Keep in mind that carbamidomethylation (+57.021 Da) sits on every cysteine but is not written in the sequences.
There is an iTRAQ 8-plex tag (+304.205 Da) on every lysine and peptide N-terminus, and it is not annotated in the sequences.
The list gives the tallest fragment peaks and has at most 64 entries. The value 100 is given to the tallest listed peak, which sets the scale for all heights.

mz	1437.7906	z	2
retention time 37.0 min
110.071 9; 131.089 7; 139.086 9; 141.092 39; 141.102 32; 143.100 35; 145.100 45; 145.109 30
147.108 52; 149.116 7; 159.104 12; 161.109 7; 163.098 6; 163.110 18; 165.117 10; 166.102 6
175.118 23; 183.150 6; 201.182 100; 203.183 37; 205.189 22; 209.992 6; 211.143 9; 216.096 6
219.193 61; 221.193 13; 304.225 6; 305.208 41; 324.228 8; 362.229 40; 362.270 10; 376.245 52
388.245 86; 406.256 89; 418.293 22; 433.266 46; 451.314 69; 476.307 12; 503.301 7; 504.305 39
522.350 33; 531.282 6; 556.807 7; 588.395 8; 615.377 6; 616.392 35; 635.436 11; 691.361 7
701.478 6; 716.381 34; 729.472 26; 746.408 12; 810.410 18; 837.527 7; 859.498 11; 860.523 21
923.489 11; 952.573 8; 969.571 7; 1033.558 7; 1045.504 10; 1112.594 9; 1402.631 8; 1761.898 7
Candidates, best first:
1) TPIIMHDYLTGGFTANTTLAK via the M+1 peak (90%)
Molecular formula: C116[13C]14H209N31[15N]2O37S; Calculated mass: 2872.5618 Da; Bonds covered: 10 of 20; Protein: Ribulose bisphosphate carboxylase large chain (cbbL, B0JVL8); Precursor neutral mass: 2873.567 Da (M+1 peak)
Peaks accounted for:
110.071 9 = H immonium; 131.089 7 = ?; 139.086 9 = ?; 141.092 39 = ?; 141.102 32 = ?; 143.100 35 = ?; 145.100 45 = ?; 145.109 30 = ?
147.108 52 = ?; 149.116 7 = ?; 159.104 12 = ?; 161.109 7 = ?; 163.098 6 = ?; 163.110 18 = ?; 165.117 10 = ?; 166.102 6 = ?
175.118 23 = ?; 183.150 6 = ?; 201.182 100 = ?; 203.183 37 = ?; 205.189 22 = ?; 209.992 6 = ?; 211.143 9 = ?; 216.096 6 = internal TGG
219.193 61 = ?; 221.193 13 = ?; 304.225 6 = ?; 305.208 41 = tag ion; 324.228 8 = internal PII; 362.229 40 = ?; 362.270 10 = ?; 376.245 52 = ?
388.245 86 = ?; 406.256 89 = b1; 418.293 22 = ?; 433.266 46 = ?; 451.314 69 = y1; 476.307 12 = ?; 503.301 7 = b2; 504.305 39 = b2 iso1
522.350 33 = y2; 531.282 6 = ?; 556.807 7 = ?; 588.395 8 = a3; 615.377 6 = ?; 616.392 35 = b3; 635.436 11 = y3; 691.361 7 = ?
701.478 6 = a4; 716.381 34 = ?; 729.472 26 = b4; 746.408 12 = ?; 810.410 18 = ?; 837.527 7 = y5; 859.498 11 = ?; 860.523 21 = b5
923.489 11 = ?; 952.573 8 = ?; 969.571 7 = ?; 1033.558 7 = ?; 1045.504 10 = ?; 1112.594 9 = b7; 1402.631 8 = ?; 1761.898 7 = ?

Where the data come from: Taxon: Microcystis aeruginosa. Recorded for this sample: strain: FACHB-905; material: cells; medium: BG-11 with varied phosphorus; time: 7 days; mixed conditions: phosphorus 5.4 mg/L (2 replicates), 0.054 mg/L (3 replicates), 0 mg/L (3 replicates); fraction: SCX fraction 9. The proteins underwent trypsin digestion. Instrument and fragmentation method: Q Exactive HF, HCD.